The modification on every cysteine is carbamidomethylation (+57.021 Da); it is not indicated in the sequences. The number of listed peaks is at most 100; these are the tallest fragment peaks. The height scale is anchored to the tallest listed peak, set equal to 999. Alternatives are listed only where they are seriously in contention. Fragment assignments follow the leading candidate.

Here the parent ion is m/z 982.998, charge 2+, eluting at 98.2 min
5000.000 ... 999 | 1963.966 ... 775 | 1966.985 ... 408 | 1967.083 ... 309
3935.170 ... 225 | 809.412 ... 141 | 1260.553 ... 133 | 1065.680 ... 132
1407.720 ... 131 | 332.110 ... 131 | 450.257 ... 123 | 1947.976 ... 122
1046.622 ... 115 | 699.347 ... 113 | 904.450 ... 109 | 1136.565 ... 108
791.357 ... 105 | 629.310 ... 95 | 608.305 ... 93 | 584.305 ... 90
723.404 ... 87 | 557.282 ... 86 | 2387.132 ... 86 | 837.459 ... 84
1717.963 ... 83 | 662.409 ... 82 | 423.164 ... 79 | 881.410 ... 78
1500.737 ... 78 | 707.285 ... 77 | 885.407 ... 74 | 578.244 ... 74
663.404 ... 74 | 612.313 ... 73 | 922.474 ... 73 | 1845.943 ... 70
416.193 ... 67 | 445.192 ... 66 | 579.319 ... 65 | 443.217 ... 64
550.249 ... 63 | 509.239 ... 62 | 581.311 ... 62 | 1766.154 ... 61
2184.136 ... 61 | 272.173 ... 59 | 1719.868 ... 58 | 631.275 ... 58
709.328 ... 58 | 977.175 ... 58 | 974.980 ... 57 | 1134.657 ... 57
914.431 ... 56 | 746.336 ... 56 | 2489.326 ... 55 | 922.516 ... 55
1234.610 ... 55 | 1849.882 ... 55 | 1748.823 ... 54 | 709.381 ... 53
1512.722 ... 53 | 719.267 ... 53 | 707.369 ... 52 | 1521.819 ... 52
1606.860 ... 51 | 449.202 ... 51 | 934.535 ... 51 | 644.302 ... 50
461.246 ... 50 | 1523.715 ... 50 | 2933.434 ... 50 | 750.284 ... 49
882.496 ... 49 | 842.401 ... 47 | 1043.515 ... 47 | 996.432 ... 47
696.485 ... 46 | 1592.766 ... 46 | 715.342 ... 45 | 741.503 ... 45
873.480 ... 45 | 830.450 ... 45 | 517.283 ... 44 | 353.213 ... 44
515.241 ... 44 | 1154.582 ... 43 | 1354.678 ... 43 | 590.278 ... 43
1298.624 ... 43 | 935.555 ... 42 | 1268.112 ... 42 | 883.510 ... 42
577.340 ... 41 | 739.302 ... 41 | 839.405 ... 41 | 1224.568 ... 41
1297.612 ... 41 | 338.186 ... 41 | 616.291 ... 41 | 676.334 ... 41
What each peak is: [(338.19, "y(2)"), (579.32, "y(5)"), (809.41, "y(7)"), (922.52, "y(8)"), (1407.72, "y(12)"), (332.11, "b(3)"), (445.19, "b(4)"), (629.31, "b(6)"), (1043.52, "b(9)")]
Sequences that fit:
* DTDIIAWDLITEAGLYR (0.90)
Modified residues: none
Chemical formula: C89H137N21O29
Monoisotopic mass: 1963.9891 Da
Share of listed intensity explained: 9%
Measured neutral mass: 1963.981 Da
Residues the ladder does not order: D1-D3, W7-L9, T11-E12, A13-L15, Y16-R17

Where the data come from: The biological material was derived from Adineta vaga. Sample conditions: material: whole animal soluble protein extract. Proteolysis was carried out with trypsin. Spectrometer: timsTOF Pro.